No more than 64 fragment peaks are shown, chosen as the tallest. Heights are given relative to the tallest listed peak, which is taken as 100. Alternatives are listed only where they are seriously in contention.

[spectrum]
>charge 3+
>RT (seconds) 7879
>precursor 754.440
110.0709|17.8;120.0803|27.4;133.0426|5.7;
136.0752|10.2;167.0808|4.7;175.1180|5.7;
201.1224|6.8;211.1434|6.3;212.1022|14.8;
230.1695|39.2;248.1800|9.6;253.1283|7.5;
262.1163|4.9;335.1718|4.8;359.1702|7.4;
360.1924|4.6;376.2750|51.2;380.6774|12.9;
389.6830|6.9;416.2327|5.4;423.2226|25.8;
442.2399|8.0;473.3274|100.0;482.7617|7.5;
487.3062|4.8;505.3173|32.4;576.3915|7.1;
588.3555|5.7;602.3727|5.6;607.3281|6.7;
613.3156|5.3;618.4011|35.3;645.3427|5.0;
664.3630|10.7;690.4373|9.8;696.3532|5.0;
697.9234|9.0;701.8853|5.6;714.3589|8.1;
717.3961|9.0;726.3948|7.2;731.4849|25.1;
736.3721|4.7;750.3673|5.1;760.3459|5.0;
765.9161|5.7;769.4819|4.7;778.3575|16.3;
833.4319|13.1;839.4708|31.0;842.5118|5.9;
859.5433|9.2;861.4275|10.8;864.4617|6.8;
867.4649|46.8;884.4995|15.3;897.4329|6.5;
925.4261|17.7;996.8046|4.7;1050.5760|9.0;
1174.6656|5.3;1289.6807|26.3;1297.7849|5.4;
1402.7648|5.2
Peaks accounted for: 376.2750 (y1), 505.3173 (y2), 618.4011 (y3), 731.4849 (y4), 859.5433 (y5), 1297.7849 (y9), 697.9234 (y10(2+)), 442.2399 (b4), 867.4649 (b9), 482.7617 (b10(2+)), 1174.6656 (b12), 1289.6807 (b13), 645.3427 (b13(2+)), 1402.7648 (b14), 701.8853 (b14(2+)), 765.9161 (b15(2+)), 487.3062 (y2-H2O), 842.5118 (y5-NH3), 736.3721 (b8-H2O), 201.1224 (a2), 839.4708 (a9), 423.2226 (internal-PPLD), 664.3630 (internal-PPLDLQ), 230.1695 (cleaved tag)
Peptide call: VEGRPGASLPPLDLQLLEK[TMT6plex]
How sure: 0.99
Modifications: a TMT 6/10/11-plex tag on K19 | Matched intensity: 48% | Protein: pyruvate carboxylase (PC, A0ABI8ASF2) | Location: 1039-1057 | Taxon: Felis catus | Order not fixed by the main ion series: V1-R4, P5-L9, P11-L12

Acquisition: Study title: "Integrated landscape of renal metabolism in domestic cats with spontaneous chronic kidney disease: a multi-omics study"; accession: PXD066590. The origin of the sample is Felis catus. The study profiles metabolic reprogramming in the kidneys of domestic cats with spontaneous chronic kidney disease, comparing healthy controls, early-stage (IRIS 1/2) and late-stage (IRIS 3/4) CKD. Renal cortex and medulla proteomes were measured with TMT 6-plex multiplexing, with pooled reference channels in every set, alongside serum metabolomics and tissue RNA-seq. Recorded for this sample: material: kidney cortex. The proteins were cleaved with trypsin. Mass spectrometer: Orbitrap Fusion Lumos.